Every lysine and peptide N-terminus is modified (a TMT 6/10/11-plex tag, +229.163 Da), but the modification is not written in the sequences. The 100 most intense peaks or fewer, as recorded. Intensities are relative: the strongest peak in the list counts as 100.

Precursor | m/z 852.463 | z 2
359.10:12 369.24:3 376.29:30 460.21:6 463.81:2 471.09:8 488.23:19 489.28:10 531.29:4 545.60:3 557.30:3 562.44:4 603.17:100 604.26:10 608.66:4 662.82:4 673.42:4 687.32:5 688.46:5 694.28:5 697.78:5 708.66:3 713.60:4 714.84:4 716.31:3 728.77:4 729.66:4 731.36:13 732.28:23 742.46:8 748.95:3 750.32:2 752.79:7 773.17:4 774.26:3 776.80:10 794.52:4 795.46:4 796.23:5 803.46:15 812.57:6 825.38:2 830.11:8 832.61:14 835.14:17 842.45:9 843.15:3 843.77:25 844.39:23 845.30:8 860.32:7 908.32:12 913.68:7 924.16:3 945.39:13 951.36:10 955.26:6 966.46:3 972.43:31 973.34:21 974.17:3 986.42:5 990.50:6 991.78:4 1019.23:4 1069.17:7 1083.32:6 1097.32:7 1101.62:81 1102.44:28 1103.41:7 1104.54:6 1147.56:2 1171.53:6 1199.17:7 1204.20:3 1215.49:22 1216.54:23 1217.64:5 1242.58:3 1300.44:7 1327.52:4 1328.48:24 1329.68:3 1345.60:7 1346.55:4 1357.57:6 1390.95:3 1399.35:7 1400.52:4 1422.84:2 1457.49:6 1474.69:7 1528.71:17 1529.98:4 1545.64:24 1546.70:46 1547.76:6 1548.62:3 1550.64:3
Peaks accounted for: 376.29 [y1+ +K] | 731.36 [y4+ +QNL] | 844.39 [y5+ +L] | 972.43 [y6+ +Q] | 1101.62 [y7+ +E] | 1216.54 [y8+ +D] | 1345.60 [y9+ +E] | 359.10 [b1+ +E] | 488.23 [b2+ +E] | 732.28 [b4+ +DE] | 860.32 [b5+ +Q] | 1215.49 [b8+ +LQN] | 1328.48 [b9+ +L] | 1327.52 [y9-H2O+] | 842.45 [b5-H2O+] | 955.26 [b6-H2O+] | 460.21 [a2+] | 945.39 [a6+] | 471.09 [b2-NH3+ or y2-H2O+] | 603.17 [b3+ or y3+] | 845.30 [y5+ M+1] | 1102.44 [y7+ M+1] | 1217.64 [y8+ M+1] | 1346.55 [y9+ M+1]
First choice: EEDEQLQNLK
Probability: 0.99
Molecular formula: C67[13C]8H124N16[15N]2O26
Theoretical neutral mass: 1702.9143 Da
Explained intensity: 50%
Bond coverage: 8 of 9
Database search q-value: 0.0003
Species: Homo sapiens
Observed mass: 1702.911 Da

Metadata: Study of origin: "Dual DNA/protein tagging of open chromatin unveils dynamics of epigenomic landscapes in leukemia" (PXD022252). The sample was sourced from Homo sapiens. Digestion enzyme: trypsin. Setup: LTQ Orbitrap, CID. Fragments were measured at unit resolution, so match them within 0.5 m/z.